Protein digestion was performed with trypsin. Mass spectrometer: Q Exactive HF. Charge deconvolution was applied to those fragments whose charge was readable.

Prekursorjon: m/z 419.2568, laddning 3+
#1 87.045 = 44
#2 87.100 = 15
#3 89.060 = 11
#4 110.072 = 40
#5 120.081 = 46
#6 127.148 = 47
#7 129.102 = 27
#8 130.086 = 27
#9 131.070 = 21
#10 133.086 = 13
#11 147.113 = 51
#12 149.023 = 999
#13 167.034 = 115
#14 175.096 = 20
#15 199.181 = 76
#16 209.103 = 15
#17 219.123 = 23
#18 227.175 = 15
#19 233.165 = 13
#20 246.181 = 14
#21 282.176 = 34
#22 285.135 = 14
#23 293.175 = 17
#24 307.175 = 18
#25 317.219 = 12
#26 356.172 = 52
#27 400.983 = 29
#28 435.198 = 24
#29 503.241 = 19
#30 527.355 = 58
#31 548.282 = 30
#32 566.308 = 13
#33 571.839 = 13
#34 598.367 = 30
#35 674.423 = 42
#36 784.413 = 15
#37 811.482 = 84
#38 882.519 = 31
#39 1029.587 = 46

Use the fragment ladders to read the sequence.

The uncharged mass of the precursor at m/z 419.2568 (3+) is 1254.749 Da.

y series, read from the C-terminus, starting from water plus a proton (19.018):
y1 147.113: +128.095 = K
y2 246.181: +99.068 = V
y3 317.219: +71.038 = A
y5 527.355: +210.136 = a gap that may be L/I + P (this step gives no order)
y6 674.423: +147.068 = F
y7 811.482: +137.059 = H
y8 882.519: +71.037 = A
y9 1029.587: +147.068 = F
The gap from the last y ion to the whole peptide (MH+) is 226.17, which corresponds to maybe L/I + L/I

That gives [226.17 Da]FAHF[210.136 Da]AVK; these steps do not settle the rest.

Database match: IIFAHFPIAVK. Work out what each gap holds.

226.17 Da is II, whose residues add up to 226.168.
210.136 Da is PI, whose residues add up to 210.137.
Total: 1254.749 Da calculated, 1254.749 Da from the precursor.

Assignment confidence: secure, 99%
Assigned peaks: 110.072 imm H | 120.081 imm F | 129.102 y1-H2O | 130.086 y1-NH3 | 147.113 y1 | 199.181 a2 | 227.175 b2 | 246.181 y2 | 317.219 y3 | 356.172 internal FAH | 503.241 internal FAHF | 527.355 y5 | 571.839 y10²⁺ | 674.423 y6 | 811.482 y7 | 882.519 y8 | 1029.587 y9